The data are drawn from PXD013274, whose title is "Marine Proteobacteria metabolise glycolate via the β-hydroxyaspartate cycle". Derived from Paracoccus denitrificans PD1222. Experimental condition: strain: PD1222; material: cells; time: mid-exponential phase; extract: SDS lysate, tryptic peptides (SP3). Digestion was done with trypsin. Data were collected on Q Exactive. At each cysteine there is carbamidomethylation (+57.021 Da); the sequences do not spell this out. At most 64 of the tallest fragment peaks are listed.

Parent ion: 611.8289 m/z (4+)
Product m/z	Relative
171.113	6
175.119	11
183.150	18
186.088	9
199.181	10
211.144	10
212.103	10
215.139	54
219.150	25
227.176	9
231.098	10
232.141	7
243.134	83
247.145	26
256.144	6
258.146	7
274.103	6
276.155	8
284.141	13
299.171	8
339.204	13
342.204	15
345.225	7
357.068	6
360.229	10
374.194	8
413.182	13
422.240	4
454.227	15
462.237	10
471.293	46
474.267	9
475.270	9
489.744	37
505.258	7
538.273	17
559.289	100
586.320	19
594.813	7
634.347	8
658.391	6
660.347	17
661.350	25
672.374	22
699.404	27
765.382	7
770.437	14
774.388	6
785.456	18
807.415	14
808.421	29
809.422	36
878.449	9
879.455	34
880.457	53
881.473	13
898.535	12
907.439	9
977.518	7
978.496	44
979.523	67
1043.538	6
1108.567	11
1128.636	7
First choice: VHHFLSADAPLQTEILIPWEK 0.99
Modified residues: none
Chemical formula: C115H174N28O31
Mass error: -1.4 ppm
Intensity explained: 31%
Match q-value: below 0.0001
From protein: TRAP dicarboxylate transporter-DctP subunit (Pden_3497, A1B7S3)
What each peak is:
  258.146 y2-18
  274.103 int(SAD)
  276.155 y2
  339.204 int(PLQ)
  374.194 b3
  413.182 int(PWE)
  454.227 b8^2
  462.237 y3
  489.744 b9^2
  538.273 b10^2
  559.289 y4
  594.813 b11^2
  634.347 b5
  672.374 y5
  765.382 b14-17^2
  785.456 y6
  878.449 b16-17^2
  879.455 a8
  898.535 y7
  907.439 b8
  1128.636 y9
Looks chimeric with: LEVAFWELGR [z=2] - y1 175.119, y2 232.141, b2 243.134, b3 342.204, y3 345.225, y4 474.267, y5 660.347, y6 807.415, y8 977.518